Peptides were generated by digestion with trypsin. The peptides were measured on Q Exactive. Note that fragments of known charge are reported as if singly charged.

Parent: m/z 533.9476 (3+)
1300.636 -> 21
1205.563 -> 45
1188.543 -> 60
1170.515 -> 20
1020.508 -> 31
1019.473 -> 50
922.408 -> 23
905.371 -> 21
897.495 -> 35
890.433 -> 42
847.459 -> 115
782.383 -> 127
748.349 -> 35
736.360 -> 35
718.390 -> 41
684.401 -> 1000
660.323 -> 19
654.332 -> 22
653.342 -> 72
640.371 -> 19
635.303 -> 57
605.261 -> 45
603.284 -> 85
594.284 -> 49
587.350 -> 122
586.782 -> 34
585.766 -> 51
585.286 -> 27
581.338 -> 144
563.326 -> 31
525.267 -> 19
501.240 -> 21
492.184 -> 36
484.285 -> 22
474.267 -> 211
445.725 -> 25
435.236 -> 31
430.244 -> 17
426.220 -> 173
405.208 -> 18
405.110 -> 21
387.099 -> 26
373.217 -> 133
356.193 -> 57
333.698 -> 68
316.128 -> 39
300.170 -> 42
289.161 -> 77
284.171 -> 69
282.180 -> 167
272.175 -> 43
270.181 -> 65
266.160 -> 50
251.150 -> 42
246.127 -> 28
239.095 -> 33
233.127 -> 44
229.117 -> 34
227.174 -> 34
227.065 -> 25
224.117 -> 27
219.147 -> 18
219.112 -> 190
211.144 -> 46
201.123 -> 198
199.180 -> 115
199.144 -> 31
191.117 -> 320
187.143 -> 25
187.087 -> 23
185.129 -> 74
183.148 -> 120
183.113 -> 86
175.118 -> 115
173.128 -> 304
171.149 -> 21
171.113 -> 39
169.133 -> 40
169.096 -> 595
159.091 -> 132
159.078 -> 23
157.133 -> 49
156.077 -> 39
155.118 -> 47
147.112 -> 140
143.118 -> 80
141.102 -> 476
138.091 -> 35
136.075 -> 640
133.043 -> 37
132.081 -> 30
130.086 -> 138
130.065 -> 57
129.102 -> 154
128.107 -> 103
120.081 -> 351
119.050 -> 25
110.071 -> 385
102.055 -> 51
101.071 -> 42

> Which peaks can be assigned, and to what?
  169.096 b2
  141.102 a2
  110.071 immonium H
  282.180 b3
  129.102 y1-H2O
  581.338 b5
  147.112 y1
  130.086 y1-NH3
  159.091 immonium W
  603.284 y10^2
  284.171 y2
  1188.543 y10-NH3
  102.055 immonium E
  1019.473 y9
  266.160 y2-H2O
  594.284 y10-H2O^2
  1205.563 y10
  890.433 y8
  718.390 y6
  563.326 b5-H2O
  445.725 y8^2
  484.285 y4
  501.240 b9-H2O^2
  1300.636 y11-H2O

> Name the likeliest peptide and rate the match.
PAIIWEGDHPSLHK
Probability correct: 99%
Competing matches: none

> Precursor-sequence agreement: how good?
The calculated m/z is 533.9475, so the error is +0.3 ppm.

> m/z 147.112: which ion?
m/z 147.112 = y1; the last residue (K), charge 1+.

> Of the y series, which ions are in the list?
y1, y2, y4, y6, y8, y9 and y10.

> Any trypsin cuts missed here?
It has none.